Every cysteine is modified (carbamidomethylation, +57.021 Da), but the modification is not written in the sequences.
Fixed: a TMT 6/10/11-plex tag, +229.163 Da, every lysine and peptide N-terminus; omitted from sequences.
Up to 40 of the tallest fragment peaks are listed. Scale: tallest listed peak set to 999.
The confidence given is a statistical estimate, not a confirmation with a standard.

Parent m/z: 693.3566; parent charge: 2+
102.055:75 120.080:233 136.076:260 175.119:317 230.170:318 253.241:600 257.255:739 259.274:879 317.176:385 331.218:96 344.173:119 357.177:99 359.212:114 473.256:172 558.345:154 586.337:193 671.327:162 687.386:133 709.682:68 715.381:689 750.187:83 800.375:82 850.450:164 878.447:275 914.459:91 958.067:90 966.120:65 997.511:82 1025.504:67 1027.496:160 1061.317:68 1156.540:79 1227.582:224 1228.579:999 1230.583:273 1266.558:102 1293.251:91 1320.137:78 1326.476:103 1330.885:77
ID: ENIEYFWR
ID confidence: 0.99
Modified residues: only the fixed ones | Molecular formula: C63[13C]4H93N14[15N]O17 | Calculated monoisotopic mass: 1384.6978 Da | Error: +0.6 ppm | Matched intensity: 44% | Cleavages seen: 7 of 7 | Source protein: UDP-glucose:glycoprotein glucosyltransferase (MGAL_10B055210, A0A8B6CDP2) | Protein's organism: Mytilus galloprovincialis | Stretches of unproven order: none
Ions assigned: 175.119 = y1 | 671.327 = y4 | 800.375 = y5 | 1027.496 = y7 | 359.212 = b1 | 473.256 = b2 | 586.337 = b3 | 715.381 = b4 | 878.447 = b5 | 1025.504 = b6 | 344.173 = y2-NH3 | 331.218 = a1 | 558.345 = a3 | 687.386 = a4 | 850.450 = a5 | 997.511 = a6 | 357.177 = int. NIE | 102.055 = E immonium | 120.080 = F immonium | 136.076 = Y immonium | 230.170 = intact tag

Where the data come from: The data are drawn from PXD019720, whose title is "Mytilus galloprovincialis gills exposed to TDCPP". The sample was sourced from Mytilus galloprovincialis. Digest: trypsin. Source instrument: LTQ Orbitrap Elite.